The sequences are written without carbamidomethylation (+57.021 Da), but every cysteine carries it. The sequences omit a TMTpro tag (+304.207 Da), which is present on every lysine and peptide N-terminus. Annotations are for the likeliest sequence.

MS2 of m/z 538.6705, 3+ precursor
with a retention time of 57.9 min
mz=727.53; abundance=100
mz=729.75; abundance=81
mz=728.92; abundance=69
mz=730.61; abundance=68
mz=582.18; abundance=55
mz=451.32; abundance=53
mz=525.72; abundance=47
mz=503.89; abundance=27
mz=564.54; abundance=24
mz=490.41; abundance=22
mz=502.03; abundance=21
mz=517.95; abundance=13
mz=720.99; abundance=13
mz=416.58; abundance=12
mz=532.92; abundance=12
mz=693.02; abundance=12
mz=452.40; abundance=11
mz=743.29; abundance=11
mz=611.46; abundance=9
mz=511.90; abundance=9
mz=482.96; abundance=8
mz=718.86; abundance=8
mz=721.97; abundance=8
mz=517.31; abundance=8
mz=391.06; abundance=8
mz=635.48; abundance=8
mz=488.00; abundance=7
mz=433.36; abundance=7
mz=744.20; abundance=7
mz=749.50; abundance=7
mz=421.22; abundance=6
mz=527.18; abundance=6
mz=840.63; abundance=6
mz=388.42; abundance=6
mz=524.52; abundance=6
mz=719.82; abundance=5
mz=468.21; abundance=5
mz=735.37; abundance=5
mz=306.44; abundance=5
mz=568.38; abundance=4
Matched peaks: y1 451.32, y2 564.54, y3 635.48, y4 749.50, b7 2+ 525.72, b8 2+ 582.18, b4-NH3 735.37, b6 2+ or a2 490.41, precursor-H2O 3+ 532.92, y1 isotope 452.40
Possible identities:
  RGAYLNALK [98%]
PTMs: only the fixed ones | Monoisotopic mass: 1612.9910 Da | Precursor error: -0.8 ppm | Matched intensity: 31% | Bond coverage: 4 of 8 | Neutral mass: 1612.990 Da

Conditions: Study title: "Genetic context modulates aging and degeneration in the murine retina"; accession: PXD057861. The sample derives from Mus musculus. Sample conditions: material: retina; mixed conditions: nine mouse strains at 4, 12 and 18 months, both sexes, plus pooled carrier channel. Digestion: trypsin. Instrument and fragmentation method: Orbitrap Eclipse, CID. Fragment m/z values are accurate only to about 0.5.